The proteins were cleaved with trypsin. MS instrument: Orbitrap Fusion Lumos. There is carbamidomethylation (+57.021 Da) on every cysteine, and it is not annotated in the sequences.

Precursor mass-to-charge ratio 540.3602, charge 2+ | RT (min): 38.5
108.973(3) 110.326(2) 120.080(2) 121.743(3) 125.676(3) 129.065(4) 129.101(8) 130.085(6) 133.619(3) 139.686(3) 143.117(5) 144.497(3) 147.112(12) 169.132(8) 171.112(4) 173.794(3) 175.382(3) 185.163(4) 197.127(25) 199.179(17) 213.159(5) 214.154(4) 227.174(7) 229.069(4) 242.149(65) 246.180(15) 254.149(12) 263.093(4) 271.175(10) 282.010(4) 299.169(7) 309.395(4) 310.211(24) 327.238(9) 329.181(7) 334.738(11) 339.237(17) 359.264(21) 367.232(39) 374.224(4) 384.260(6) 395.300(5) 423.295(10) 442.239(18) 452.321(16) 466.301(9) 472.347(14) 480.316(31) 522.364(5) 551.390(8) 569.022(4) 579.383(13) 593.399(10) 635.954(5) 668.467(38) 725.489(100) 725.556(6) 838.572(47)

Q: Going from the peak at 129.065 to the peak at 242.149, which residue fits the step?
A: A difference of 113.084 is observed; it matches leucine or isoleucine (L/I), residue mass 113.084.

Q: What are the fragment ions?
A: 725.49 (y7), 242.15 (b3), 838.57 (y8), 367.23 (LGPV internal), 668.47 (y6), 197.13 (PV internal), 310.21 (PVI internal), 359.26 (y3), 199.18 (LL-CO internal), 246.18 (y2), 472.35 (y4), 254.15 (GPV internal), 147.11 (y1), 334.74 (y6²⁺), 423.30 (PVII internal), 169.13 (PV-CO internal), 129.10 (y1-H2O), 227.17 (LL internal), 130.09 (y1-NH3), 213.16 (VI internal), 522.36 (PVIIV internal), 143.12 (GL-CO internal), 214.15 (a3), 171.11 (GL internal), 129.07 (b2), 185.16 (VI-CO internal)

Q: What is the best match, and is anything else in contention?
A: AGLLGPVIIVK
Confidence: very high

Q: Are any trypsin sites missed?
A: None present.

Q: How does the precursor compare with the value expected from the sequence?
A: Computed m/z 540.3630, giving -5.2 ppm error.